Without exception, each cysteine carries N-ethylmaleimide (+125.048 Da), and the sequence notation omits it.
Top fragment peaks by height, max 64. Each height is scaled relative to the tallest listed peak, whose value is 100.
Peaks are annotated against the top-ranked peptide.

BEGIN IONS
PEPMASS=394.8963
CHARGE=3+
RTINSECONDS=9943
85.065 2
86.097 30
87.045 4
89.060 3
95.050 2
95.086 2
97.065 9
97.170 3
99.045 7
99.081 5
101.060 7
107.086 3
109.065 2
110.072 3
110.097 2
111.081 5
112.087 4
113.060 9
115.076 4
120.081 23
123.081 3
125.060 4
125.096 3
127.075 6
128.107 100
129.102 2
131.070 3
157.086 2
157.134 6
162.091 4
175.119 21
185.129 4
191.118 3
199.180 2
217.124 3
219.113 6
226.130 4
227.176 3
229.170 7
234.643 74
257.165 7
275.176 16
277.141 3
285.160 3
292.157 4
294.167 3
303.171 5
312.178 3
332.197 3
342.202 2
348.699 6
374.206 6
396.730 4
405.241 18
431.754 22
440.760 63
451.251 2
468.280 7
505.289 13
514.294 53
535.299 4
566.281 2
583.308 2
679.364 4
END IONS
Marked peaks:
  175.119 y1+
  468.280 y3+
  234.643 y3++
  583.308 y4+
  292.157 y4++
  348.699 y5++
  405.241 y6++
  440.760 y7++
  514.294 y8++
  303.171 b2+
  374.206 b3+
  451.251 y3-NH3+
  226.130 y3-NH3++
  566.281 y4-NH3+
  679.364 y5-NH3+
  396.730 y6-NH3++
  431.754 y7-H2O++
  505.289 y8-H2O++
  285.160 b2-H2O+
  128.107 a1+
  275.176 a2+
  157.134 int(AL-CO)
  185.129 int(AL)
  191.118 int(FA-CO)
  199.180 int(LL-CO)
  219.113 int(FA)
  227.176 int(LL)
  294.167 int(HR)
  332.197 int(FAL)
  342.202 int(LLD)
  86.097 imm(L/I)
  110.072 imm(H)
  112.087 imm(R-NH3)
  120.081 imm(F)
Hits:
* [Acetyl]-LFALLDHRR [0.90]
Error: +0.1 ppm
Intensity explained: 81%
Backbone bonds with an ion: 7 of 8
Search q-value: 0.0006
Neutral mass: 1181.667 Da
Residues whose order the peaks leave open: H7-R8

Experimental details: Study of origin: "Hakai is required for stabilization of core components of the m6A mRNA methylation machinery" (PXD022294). This sample is of Drosophila melanogaster origin. Recorded for this sample: strain: S2R+; material: cells; genotype: control knockdown (lacZ dsRNA). The peptides result from digestion with trypsin. Spectra were acquired by HCD fragmentation; the instrument was Q Exactive Plus.